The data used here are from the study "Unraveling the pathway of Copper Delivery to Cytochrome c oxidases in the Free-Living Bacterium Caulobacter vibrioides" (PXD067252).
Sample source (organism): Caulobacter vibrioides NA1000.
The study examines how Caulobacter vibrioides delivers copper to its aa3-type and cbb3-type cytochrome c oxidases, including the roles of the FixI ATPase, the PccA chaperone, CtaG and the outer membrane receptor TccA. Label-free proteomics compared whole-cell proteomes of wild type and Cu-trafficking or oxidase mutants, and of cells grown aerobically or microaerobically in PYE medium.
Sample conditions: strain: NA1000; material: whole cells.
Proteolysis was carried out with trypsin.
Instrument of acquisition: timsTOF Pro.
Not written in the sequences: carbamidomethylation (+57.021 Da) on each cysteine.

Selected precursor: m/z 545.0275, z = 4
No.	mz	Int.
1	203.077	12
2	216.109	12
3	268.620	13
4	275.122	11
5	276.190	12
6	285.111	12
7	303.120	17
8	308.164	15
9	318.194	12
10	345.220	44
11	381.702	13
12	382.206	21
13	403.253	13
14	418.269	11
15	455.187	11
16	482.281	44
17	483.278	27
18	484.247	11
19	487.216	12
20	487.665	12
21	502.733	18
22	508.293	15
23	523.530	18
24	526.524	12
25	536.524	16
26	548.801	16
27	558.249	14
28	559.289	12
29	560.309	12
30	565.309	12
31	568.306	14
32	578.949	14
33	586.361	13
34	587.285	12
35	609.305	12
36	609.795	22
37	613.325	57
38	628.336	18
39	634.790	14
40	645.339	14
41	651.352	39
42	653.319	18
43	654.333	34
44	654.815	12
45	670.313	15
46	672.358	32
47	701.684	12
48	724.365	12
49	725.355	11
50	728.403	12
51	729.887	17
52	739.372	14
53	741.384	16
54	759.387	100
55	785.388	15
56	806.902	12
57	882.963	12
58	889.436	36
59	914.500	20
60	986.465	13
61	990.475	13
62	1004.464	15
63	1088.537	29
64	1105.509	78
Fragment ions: 345.22 = y3 +AVR | 482.28 = y4 +H | 613.33 = y5 +M | 889.44 = y7 +EF | 1004.46 = y8 +D | 502.73 = y8^2 | 1105.51 = y9 +T | 609.80 = y10^2 +I | 653.32 = y11^2 +S | 806.90 = y14^2 +HGL | 565.31 = b5 | 759.39 = b7 +HG | 986.47 = y8-H2O | 741.38 = b7-H2O | 487.22 = internal FMHA
Peptide call: SLNLHHGLSITDEFMHAVR
Probability: 99%
Competing matches: none found
Modifications: none
Calculated monoisotopic mass: 2176.0848 Da
Intensity explained: 40%
From protein: Ribonucleoside-diphosphate reductase (CCNA_03607, A0A0H3CC10)
Taxon: Caulobacter vibrioides
Measured neutral mass: 2176.081 Da